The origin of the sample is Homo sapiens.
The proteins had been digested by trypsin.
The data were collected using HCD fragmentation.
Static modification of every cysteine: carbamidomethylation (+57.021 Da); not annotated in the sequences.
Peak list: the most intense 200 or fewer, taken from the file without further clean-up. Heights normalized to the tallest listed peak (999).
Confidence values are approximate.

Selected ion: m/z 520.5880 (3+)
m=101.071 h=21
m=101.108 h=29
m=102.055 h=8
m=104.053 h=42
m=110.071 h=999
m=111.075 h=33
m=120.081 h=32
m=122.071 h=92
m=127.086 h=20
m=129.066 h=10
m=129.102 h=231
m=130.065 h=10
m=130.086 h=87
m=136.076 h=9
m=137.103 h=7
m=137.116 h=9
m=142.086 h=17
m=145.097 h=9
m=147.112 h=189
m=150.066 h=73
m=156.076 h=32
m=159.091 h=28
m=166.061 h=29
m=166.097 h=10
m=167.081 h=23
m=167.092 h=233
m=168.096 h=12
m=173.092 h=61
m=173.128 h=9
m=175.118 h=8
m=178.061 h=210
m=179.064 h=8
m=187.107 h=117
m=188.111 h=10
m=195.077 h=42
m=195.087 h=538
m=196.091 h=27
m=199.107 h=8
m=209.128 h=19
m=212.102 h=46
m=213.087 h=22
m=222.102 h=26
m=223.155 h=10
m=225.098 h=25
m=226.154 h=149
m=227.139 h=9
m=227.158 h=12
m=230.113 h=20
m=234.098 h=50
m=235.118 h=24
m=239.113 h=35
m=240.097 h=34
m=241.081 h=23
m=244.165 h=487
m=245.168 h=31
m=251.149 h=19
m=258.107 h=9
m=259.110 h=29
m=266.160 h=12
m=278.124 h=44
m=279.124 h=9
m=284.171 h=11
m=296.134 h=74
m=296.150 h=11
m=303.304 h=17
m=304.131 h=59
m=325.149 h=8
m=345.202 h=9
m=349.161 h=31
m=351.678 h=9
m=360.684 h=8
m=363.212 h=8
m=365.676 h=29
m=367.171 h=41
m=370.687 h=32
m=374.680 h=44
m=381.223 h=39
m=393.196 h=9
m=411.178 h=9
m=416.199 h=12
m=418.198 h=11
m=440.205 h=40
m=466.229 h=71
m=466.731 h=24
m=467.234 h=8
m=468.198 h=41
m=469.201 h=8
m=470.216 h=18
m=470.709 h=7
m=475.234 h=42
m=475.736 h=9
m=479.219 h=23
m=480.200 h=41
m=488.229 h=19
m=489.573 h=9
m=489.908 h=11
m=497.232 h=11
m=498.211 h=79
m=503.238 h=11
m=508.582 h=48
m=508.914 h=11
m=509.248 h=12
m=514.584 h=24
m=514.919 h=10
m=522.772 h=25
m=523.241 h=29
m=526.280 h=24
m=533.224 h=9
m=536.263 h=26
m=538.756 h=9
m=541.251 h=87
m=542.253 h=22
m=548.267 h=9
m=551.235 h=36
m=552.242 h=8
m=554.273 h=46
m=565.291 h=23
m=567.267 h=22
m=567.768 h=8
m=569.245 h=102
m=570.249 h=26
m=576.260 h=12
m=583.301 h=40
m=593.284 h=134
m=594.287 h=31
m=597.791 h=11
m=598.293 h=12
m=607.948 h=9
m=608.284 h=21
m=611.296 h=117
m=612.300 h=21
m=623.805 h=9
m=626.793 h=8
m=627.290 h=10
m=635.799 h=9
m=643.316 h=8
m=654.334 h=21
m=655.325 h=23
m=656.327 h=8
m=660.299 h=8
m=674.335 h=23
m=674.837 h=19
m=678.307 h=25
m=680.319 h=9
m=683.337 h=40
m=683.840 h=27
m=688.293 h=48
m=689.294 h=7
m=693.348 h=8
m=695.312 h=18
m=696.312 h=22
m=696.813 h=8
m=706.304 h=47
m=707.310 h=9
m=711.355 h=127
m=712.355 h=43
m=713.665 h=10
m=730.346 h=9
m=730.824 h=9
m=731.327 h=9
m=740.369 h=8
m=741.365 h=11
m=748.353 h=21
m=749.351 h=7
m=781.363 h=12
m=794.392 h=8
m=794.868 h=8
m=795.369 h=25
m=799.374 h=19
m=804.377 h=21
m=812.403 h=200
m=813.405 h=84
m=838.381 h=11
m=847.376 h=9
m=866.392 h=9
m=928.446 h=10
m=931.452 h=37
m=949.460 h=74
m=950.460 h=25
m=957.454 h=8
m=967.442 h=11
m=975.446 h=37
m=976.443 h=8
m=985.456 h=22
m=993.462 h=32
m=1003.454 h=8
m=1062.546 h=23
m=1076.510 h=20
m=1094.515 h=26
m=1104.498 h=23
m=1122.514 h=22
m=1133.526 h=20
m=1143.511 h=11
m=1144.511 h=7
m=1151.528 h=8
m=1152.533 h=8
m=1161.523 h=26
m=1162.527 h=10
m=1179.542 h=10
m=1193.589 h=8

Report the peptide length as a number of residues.
Length: 14 residues.

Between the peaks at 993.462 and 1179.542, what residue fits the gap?
It works out to 186.080, which fits tryptophan (W) (residue mass 186.079).

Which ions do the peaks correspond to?
101.11 is K immonium; 104.05 is M immonium; 110.07 is H immonium; 111.08 is H immonium isotope; 129.10 is y1-H2O; 130.09 is y1-NH3; 145.10 is int TA-CO; 147.11 is y1; 159.09 is W immonium; 167.09 is a2; 168.10 is a2 isotope; 173.09 is int TA; 195.09 is b2; 196.09 is b2 isotope; 223.16 is int LH-CO; 226.15 is y2-H2O; 227.14 is y2-NH3; 227.16 is y2-H2O isotope; 235.12 is int HP; 239.11 is int HT; 244.17 is y2; 245.17 is y2 isotope; 251.15 is int LH; 278.12 is b3-H2O; 296.13 is b3; 304.13 is int TAM; 349.16 is b4-H2O; 363.21 is y3-H2O; 365.68 is b7-H2O++; 367.17 is b4; 374.68 is b7++; 381.22 is y3; 411.18 is int SWH; 416.20 is b8-H2O++; 466.23 is y8-H2O++; 466.73 is y8-H2O++ isotope; 467.23 is y8-H2O++ 2nd isotope; 468.20 is int GSWH; 469.20 is int GSWH isotope; 470.22 is a5; 475.23 is y8++; 475.74 is y8++ isotope; 480.20 is b5-H2O; 488.23 is b10-H2O++; 497.23 is b10++; 498.21 is b5; 514.58 is precursor-H2O+++; 514.92 is precursor-H2O+++ isotope; 522.77 is y9-H2O++; 583.30 is a6; 593.28 is b6-H2O; 594.29 is b6-H2O isotope; 611.30 is b6; 612.30 is b6 isotope; 623.81 is y11-H2O++; 654.33 is y5; 674.34 is y12-H2O++; 674.84 is y12-H2O++ isotope; 683.34 is y12++; 683.84 is y12++ isotope; 693.35 is y6-H2O; 711.36 is y6; 712.36 is y6 isotope; 730.35 is b7-H2O; 748.35 is b7; 749.35 is b7 isotope; 794.39 is y7-H2O; 795.37 is y7-NH3; 812.40 is y7; 813.41 is y7 isotope; 931.45 is y8-H2O; 949.46 is y8; 950.46 is y8 isotope; 975.45 is b10-H2O; 976.44 is b10-H2O isotope; 993.46 is b10; 1062.55 is y9; 1161.52 is b11-H2O; 1162.53 is b11-H2O isotope; 1179.54 is b11; 1193.59 is y10

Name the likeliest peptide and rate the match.
GHTAMLHTGSWHPK
Confidence: 99%

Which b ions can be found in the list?
b2, b3, b4, b5, b6, b7, b10 and b11.